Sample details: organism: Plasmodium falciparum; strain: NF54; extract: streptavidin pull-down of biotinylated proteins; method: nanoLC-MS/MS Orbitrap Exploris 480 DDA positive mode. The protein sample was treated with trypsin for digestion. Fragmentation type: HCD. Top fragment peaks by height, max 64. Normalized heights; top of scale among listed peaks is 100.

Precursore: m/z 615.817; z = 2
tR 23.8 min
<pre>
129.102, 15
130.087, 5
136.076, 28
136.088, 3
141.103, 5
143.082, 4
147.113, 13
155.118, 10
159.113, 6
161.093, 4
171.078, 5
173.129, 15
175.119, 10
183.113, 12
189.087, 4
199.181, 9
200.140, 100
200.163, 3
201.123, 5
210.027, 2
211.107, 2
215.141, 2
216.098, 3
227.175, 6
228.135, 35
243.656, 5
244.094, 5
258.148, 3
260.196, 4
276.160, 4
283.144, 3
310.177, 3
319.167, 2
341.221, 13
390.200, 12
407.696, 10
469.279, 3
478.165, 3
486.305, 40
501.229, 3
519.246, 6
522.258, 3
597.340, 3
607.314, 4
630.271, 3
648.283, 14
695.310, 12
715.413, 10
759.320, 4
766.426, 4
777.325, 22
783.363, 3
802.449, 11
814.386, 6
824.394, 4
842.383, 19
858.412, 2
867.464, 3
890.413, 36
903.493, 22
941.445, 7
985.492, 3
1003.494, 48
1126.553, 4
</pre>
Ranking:
1) NILLEEENEK (prob. 0.99)
PTMs: none; Monoisotopic mass: 1229.6139 Da; Share of listed intensity explained: 55%; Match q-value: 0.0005; Residues whose order the peaks leave open: N1-I2
Ions assigned: y1-H2O 129.102, y1-NH3 130.087, y1 147.113, int(IL-CO) 199.181, a2 200.140, b2-NH3 211.107, int(EN-CO) 216.098, int(IL) 227.175, b2 228.135, int(EN) 244.094, y2-H2O 258.148, y2 276.160, b3 341.221, y3 390.200, y4-H2O 501.229, y4 519.246, y5-H2O 630.271, y5 648.283, y6-H2O 759.320, y6 777.325, b7-NH3 824.394, y7 890.413, y8-H2O 985.492, y8 1003.494
Probably co-isolated: SIQHNDFVTSTQPLTR (3+), giving y1 175.119, b2 201.123, y4 486.305, b6 695.310, y6 715.413, y7 802.449, b7 842.383, y8 903.493, b8 941.445